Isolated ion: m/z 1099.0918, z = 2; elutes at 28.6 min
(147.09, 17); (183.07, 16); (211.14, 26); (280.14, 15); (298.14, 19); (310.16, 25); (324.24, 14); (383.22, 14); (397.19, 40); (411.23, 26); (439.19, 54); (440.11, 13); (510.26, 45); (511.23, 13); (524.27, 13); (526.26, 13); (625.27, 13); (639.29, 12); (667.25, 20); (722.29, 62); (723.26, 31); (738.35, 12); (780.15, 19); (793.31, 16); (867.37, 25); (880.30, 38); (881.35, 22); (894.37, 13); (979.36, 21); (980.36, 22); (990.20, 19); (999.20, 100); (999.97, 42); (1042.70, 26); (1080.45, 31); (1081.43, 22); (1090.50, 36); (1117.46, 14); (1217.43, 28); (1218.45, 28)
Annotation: 147.09 y1 +K | 310.16 y2 +Y | 397.19 y3 +S | 510.26 y4 +I | 625.27 y5 +D | 722.29 y6 +P | 793.31 y7 +A | 880.30 y8 +S | 979.36 y9 +V | 1080.45 y10 +T | 1217.43 y11 +H | 780.15 y14(2+) +VEI | 999.20 y18(2+) | 1042.70 y19(2+) +S | 298.14 b3 +ISP | 411.23 b4 +L | 524.27 b5 +L | 639.29 b6 +D | 738.35 b7 +V | 867.37 b8 +E | 980.36 b9 +I | 1117.46 b10 +H | 183.07 b2-H2O | 280.14 b3-H2O | 383.22 a4 | 511.23 y4 iso1 | 723.26 y6 iso1 | 881.35 y8 iso1 | 1081.43 y10 iso1
Best candidate: ISPLLDVEIHTVSAPDISYK (confidence 0.99)
Chemical formula: C100H161N23O32
Calculated monoisotopic mass: 2196.1678 Da
Error: +0.6 ppm
Intensity explained: 73%
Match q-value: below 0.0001
Organism: Drosophila melanogaster
Residues whose order the peaks leave open: none

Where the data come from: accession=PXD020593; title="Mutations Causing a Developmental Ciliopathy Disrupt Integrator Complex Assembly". The study's record names Drosophila melanogaster and Homo sapiens. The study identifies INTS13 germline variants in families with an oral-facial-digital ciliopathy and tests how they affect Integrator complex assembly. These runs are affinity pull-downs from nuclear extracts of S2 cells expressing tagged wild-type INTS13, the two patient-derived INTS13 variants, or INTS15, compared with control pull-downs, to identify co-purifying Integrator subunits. Digestion was done with trypsin. Mass spectrometer: Orbitrap Fusion. The fragment scans are low resolution (about ±0.5 m/z).